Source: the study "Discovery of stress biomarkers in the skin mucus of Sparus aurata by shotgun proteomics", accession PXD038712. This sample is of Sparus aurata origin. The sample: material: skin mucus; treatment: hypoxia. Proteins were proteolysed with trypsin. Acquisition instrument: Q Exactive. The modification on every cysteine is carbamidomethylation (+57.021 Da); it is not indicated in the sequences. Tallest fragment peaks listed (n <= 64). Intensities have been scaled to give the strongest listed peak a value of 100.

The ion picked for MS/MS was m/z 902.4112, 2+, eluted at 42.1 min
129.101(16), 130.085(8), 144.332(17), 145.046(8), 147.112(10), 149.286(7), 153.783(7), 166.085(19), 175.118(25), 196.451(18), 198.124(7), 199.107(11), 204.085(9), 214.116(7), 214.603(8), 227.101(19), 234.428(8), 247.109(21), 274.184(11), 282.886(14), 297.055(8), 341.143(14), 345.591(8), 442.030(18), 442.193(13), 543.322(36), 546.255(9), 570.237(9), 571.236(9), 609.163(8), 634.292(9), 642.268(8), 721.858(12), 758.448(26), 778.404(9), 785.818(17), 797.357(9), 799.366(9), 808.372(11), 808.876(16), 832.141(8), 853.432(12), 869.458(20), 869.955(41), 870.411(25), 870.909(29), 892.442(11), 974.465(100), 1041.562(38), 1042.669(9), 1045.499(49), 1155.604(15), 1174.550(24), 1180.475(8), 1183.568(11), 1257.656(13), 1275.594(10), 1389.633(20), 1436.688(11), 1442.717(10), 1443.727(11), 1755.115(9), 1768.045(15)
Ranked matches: {"TSPENTEAPSGVCAEVR": "confident, 99%"}
Chemical formula: C72H118N22O30S | Calculated mass: 1802.8105 Da | Error: -1.5 ppm | Explained intensity: 33% | Backbone bonds with an ion: 9 of 16 | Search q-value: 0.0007 | Organism: Sparus aurata | Precursor neutral mass: 1802.808 Da | Cleavage: one end was not made by the enzyme | Order not shown by the fragments: T1-S2, P3-E4, P9-V12, C13-E15
Peaks accounted for: y9 at 974.47 | y10 at 1045.50 | y1 at 175.12 | y11 at 1174.55 | y13 at 1389.63 | y15++ M+1 at 808.88 | internal-PEN at 341.14 | internal-PENT at 442.19 | y15++ at 808.37 | y2 at 274.18 | y12 at 1275.59 | y15-H2O++ at 799.37 | y5 at 634.29 | internal-PENTE at 571.24 | internal-PENTEA at 642.27